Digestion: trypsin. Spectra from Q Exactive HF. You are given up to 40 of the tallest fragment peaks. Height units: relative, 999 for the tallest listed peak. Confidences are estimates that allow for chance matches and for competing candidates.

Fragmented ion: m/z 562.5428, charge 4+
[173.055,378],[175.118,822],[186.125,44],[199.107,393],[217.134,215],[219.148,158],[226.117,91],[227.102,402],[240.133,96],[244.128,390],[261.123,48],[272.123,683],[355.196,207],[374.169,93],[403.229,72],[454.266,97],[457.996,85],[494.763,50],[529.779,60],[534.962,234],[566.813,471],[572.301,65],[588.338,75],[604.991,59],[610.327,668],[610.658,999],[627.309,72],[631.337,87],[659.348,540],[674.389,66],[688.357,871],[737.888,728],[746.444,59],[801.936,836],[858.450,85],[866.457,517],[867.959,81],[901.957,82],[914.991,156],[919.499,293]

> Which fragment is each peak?
175.118 = y1 +R, 403.229 = y3 +ID, 588.338 = y5 +GK, 919.499 = y8 +PYA, 566.813 = y10^2 +GR, 631.337 = y11^2 +E, 688.357 = y12^2 +N, 737.888 = y13^2 +V, 801.936 = y14^2 +K, 534.962 = y14^3, 866.457 = y15^2 +E, 914.991 = y16^2 +P, 610.327 = y16^3, 659.348 = y17^3 +F, 494.763 = y17^4, 173.055 = b2 +DG, 272.123 = b3 +V, 244.128 = a3, 186.125 = int. GK, 199.107 = int. PE-28, 227.102 = int. PE, 261.123 = int. PY, 355.196 = int. PEK, 374.169 = int. FPE, 454.266 = int. PEKV, 610.658 = y16^3 M+1

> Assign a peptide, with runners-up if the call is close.
DGVFPEKVNEGRPYAGKIDR (prob. 99%)